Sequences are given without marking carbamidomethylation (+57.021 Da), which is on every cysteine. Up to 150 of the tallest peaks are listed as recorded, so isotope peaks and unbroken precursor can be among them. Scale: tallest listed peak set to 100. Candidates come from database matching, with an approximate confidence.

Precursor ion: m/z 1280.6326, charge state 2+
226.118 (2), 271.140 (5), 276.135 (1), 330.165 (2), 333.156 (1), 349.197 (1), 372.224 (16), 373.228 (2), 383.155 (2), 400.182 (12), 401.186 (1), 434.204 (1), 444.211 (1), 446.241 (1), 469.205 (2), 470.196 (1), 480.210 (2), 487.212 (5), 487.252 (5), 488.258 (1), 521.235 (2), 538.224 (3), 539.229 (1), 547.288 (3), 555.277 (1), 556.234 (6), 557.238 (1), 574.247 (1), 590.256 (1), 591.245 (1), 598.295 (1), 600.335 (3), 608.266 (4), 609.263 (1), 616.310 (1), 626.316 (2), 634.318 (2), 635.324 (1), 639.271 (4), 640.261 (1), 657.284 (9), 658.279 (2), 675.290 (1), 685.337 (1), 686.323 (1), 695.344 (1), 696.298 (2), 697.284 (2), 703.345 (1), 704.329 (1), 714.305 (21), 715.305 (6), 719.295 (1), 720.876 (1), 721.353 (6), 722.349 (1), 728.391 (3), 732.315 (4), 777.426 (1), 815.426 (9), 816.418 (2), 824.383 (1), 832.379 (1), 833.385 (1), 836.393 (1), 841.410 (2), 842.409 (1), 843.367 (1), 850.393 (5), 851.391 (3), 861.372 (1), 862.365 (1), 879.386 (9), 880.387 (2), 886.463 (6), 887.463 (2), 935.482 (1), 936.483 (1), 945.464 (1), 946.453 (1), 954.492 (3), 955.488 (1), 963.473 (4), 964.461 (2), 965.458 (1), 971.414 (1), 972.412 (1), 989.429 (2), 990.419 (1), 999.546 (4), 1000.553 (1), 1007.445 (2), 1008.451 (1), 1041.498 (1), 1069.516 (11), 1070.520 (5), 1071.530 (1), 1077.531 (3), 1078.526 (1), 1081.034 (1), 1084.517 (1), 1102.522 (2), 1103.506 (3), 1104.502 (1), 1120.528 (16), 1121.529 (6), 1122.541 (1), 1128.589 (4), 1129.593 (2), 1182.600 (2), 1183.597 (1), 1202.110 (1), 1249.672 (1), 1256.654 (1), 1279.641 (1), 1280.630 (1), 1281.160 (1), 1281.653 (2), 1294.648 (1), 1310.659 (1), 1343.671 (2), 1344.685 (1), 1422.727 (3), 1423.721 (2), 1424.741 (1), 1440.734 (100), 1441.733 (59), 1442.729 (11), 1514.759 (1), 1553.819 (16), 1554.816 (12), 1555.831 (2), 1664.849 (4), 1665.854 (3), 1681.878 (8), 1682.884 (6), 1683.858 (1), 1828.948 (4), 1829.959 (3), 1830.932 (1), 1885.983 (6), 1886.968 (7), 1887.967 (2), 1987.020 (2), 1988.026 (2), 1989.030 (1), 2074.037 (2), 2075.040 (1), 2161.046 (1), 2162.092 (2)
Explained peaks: y3 (372.22) | y4 (487.25) | y5 (600.34) | y6 (728.39) | y7 (815.43) | y8 (886.46) | y9 (999.55) | y10 (1128.59) | y11 (1256.65) | y12 (1343.67) | y13 (1440.73) | y13^2+ (720.88) | y14 (1553.82) | y15 (1681.88) | y16 (1828.95) | y17 (1885.98) | y18 (1987.02) | y20^2+ (1081.03) | y22^2+ (1202.11) | b2 (271.14) | b3 (400.18) | b4 (487.21) | b5 (574.25) | b6 (675.29) | b7 (732.32) | b8 (879.39) | b9 (1007.45) | b10 (1120.53) | y13-18 (1422.73) | y15-17 (1664.85) | b3-17 (383.16) | b4-18 (469.21) | b5-18 (556.23) | b6-18 (657.28) | b7-18 (714.31) | b8-18 (861.37) | b8-17 (862.37) | b9-18 (989.43) | b9-17 (990.42) | b10-18 (1102.52) | b10-17 (1103.51) | a8 (851.39) | parent^2+ (1280.63) | int. PQ (226.12) | int. FQ (276.14) | int. LES (330.17) | int. GFQ (333.16) | int. TGFQ (434.20) | int. SQID (444.21) | int. GFQI (446.24) | int. PSQEL (555.28) | int. PSQELA (626.32) | y3 iso1 (373.23) | b3 iso1 (401.19) | y4 iso1 (488.26) | b5-18 iso1 (557.24) | b7-18 iso1 (715.31) | b8 iso1 (880.39) | y8 iso1 (887.46) | y9 iso1 (1000.55) | b9 iso1 (1008.45) | b10-17 iso1 (1104.50) | b10 iso1 (1121.53) | b10 iso2 (1122.54) | y10 iso1 (1129.59) | y12 iso1 (1344.69) | y13-18 iso1 (1423.72) | y13 iso1 (1441.73) | y13 iso2 (1442.73) | y14 iso1 (1554.82) | y14 iso2 (1555.83) | y15-17 iso1 (1665.85) | y15 iso1 (1682.88) | y16 iso1 (1829.96) | y18 iso1 (1988.03) | y18 iso2 (1989.03)
Candidate: (+43.01)-NLESSTGFQIPSQELASQIDPQK, confident
Cleavages seen: 20 of 22 | Measured neutral mass: 2559.251 Da

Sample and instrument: Sample species: Homo sapiens. Sample conditions: strain: U2OS; extract: His10-SUMO-2 conjugate purification (denaturing). enzyme=trypsin. These are HCD spectra.